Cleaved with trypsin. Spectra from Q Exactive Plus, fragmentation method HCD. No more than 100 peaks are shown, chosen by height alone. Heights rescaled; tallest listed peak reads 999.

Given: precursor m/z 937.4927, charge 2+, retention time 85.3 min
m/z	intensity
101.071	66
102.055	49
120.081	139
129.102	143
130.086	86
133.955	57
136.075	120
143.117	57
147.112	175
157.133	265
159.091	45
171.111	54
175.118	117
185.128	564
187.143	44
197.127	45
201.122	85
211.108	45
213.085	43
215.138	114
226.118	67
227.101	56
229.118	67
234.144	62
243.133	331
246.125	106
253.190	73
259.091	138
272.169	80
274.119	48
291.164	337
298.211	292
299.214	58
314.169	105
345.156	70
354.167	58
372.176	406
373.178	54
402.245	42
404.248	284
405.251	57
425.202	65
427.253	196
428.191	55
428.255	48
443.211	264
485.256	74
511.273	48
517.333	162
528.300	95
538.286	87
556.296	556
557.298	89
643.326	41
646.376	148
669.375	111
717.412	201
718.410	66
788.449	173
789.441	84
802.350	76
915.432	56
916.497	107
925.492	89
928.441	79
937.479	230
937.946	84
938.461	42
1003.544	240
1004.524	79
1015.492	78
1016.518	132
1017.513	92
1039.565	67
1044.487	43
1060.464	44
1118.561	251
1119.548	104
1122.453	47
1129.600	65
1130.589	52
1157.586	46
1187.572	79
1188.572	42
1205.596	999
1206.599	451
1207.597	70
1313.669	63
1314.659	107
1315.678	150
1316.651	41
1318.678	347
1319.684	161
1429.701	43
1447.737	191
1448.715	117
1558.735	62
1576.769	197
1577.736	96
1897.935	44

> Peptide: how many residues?
18 residues long.

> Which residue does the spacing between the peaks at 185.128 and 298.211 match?
The difference is 113.083, which corresponds to leucine or isoleucine (L/I), residue mass 113.084.

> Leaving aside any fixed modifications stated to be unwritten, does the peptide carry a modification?
Nope.

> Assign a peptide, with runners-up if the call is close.
AIIEEISDSQAAEILGSK
How sure: 99%

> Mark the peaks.
1205.596,y12+
185.128,b2+
556.296,b5+
1206.599,y12+ isotope
372.176,int(IEE)
1318.678,y13+
291.164,y3+
243.133,int(IE)
298.211,b3+
404.248,y4+
157.133,a2+
1118.561,y11+
1003.544,y10+
717.412,y7+
1576.769,y15+
427.253,b4+
1447.737,y14+
147.112,y1+
788.449,y8+
517.333,y5+
1319.684,y13+ isotope
646.376,y6+
129.102,y1-H2O+
259.091,int(EE)
215.138,int(IE-CO)
669.375,b6+
916.497,y9+
314.169,int(AEI)
528.300,a5+
557.298,b5+ isotope
538.286,b5-H2O+
130.086,y1-NH3+
201.122,int(IS)
1187.572,y12-H2O+
485.256,int(IIEE)
1207.597,y12+ 2nd isotope
101.071,imm. Q
718.410,y7+ isotope
1558.735,y15-H2O+
234.144,y2+
299.214,b3+ isotope
354.167,int(IEE-H2O)
405.251,y4+ isotope
143.117,int(LG-CO)
373.178,int(IEE) isotope
171.111,int(LG)
102.055,imm. E
428.255,b4+ isotope
1429.701,y14-H2O+
1188.572,y12-H2O+ isotope

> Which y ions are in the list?
y1, y2, y3, y4, y5, y6, y7, y8, y9, y10, y11, y12, y13, y14 and y15.